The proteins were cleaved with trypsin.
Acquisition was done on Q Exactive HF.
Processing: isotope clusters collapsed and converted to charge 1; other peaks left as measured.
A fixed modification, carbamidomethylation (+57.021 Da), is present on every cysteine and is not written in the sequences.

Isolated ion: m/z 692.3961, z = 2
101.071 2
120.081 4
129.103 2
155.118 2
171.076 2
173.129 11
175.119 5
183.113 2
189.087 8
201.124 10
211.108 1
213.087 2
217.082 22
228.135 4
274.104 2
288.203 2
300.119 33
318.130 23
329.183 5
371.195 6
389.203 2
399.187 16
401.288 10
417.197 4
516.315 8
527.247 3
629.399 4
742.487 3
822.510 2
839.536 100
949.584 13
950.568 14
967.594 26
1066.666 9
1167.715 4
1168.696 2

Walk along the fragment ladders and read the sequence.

Precursor neutral mass is 1382.778 Da (m/z 692.3961, charge state 2+).

y ions, from the C-terminus, starting at water plus a proton (19.018):
y1 175.119: +156.101 = R
y2 288.203: +113.084 = L/I
y3 401.288: +113.085 = L/I
y4 516.315: +115.027 = D
y5 629.399: +113.084 = L/I
y6 742.487: +113.088 = L/I
y7 839.536: +97.049 = P
y8 967.594: +128.058 = Q
y9 1066.666: +99.072 = V
y10 1167.715: +101.049 = T
Subtract the last y ion from the whole peptide (MH+): 216.07 = a gap that fits D + T, or E + S (order open)

b-ion series, N-terminus onward, starting at 1.007 (a proton):
b2 217.082: +216.075 = a gap that fits D + T, or E + S (order open)
b3 318.130: +101.048 = T
b4 417.197: +99.067 = V

Partial sequence: [gap 216.075]TVQPLLDLLR. Read L as L or I.

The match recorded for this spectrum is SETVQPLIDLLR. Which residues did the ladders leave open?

216.075 = SE (calculated 216.075)
Its calculated mass is 1382.777 Da, and the precursor gives 1382.778.

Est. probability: 0.99
What each peak is:
175.119 → y_1
288.203 → y_2
401.288 → y_3
516.315 → y_4
629.399 → y_5
742.487 → y_6
839.536 → y_7
967.594 → y_8
1066.666 → y_9
1167.715 → y_10
217.082 → b_2
318.130 → b_3
417.197 → b_4
822.510 → y_7-NH3
949.584 → y_8-H2O
950.568 → y_8-NH3
300.119 → b_3-H2O
399.187 → b_4-H2O
527.247 → b_5-H2O
189.087 → a_2
389.203 → a_4
173.129 → int TV-CO
183.113 → int TV-H2O
201.124 → int TV
228.135 → int VQ
329.183 → int TVQ
101.071 → Imm-Q